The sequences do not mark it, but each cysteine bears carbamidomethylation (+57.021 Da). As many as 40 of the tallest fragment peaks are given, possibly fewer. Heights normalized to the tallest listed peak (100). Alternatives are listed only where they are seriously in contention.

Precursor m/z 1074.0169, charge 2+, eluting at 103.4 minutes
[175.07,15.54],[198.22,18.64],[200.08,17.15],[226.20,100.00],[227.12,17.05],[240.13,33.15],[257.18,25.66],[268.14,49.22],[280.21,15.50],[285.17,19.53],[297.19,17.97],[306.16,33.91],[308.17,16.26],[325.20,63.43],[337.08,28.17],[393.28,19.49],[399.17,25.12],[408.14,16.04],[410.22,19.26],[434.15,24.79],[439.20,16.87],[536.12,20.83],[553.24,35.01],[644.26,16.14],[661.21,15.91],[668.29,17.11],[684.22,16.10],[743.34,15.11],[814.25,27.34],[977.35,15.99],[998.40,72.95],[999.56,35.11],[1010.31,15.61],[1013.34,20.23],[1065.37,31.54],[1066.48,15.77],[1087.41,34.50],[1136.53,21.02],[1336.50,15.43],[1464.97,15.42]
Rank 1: (carb)-VYAGNEHNHAAQQPQVLDI, probability 40%
What each peak is: 306.16 b2 | 434.15 b4 | 668.29 b12 2+ | 684.22 y6 | 814.25 b7 | 1136.53 b10

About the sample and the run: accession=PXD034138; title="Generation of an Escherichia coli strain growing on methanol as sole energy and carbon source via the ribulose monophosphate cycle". The sample was obtained from Escherichia coli. Experimental condition: material: cells. The peptides come from proteins digested with trypsin. The measurements were made on Orbitrap Fusion Lumos. Fragment masses are of low resolution, good to about 0.5 m/z.